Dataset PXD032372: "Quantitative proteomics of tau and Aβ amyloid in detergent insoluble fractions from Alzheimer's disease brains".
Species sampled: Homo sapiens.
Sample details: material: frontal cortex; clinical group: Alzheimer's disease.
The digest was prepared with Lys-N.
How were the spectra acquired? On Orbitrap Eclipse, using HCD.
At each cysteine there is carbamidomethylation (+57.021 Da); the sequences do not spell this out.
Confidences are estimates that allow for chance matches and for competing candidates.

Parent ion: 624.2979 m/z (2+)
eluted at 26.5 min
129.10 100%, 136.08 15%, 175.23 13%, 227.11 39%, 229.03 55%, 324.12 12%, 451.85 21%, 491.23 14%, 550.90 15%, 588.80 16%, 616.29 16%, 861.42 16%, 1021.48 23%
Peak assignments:
- y2, 227.11
- y4, 491.23
- y7, 861.42
- b8, 1021.48
- Y immonium, 136.08
Best candidate: KEELEQTYHA (90%)
Modified residues: none
Chemical formula: C54H82N14O20
Theoretical neutral mass: 1246.5830 Da
Mass error: -1.4 ppm
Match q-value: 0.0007
Protein match: Lamin-B1 (LMNB1, P20700)
Order taken from the database: K1-E3, L4-Q6, T7-Y8, H9-A10